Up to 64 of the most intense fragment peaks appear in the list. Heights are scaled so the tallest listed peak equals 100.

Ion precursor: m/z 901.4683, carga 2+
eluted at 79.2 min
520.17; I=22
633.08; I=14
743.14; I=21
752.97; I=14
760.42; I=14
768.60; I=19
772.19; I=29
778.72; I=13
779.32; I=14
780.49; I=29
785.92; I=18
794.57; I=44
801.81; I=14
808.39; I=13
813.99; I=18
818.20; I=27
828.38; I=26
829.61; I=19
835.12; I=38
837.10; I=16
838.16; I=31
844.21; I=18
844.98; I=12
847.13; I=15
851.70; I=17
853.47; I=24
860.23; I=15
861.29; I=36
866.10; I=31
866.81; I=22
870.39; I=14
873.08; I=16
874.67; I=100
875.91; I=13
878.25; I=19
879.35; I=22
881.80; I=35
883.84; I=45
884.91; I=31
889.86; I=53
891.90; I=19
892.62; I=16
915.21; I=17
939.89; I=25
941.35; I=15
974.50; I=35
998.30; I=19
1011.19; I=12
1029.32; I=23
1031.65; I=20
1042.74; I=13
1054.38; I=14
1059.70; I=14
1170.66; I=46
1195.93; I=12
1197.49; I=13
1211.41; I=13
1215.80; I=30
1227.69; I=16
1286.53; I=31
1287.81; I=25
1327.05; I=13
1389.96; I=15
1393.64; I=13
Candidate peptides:
* SGAAAASAQIIDLLEDTR 90%
Modified residues: none | Bonds covered: 6 of 17 | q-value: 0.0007 | Order not shown by the fragments: S1-S7, Q9-I10, D12-L13, E15-R18
Peaks accounted for:
* 520.17 = y4
* 633.08 = y5
* 828.38 = b10
* 861.29 = y7
* 892.62 = parent-H2O^2
* 941.35 = b11
* 974.50 = y8
* 1215.80 = y10
* 1286.53 = y11
* 1393.64 = b15-H2O

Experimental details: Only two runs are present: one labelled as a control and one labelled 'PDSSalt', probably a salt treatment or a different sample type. Cleaved with trypsin. Note that fragmentation was by CID. MS2 resolution: low (0.5 m/z tolerance).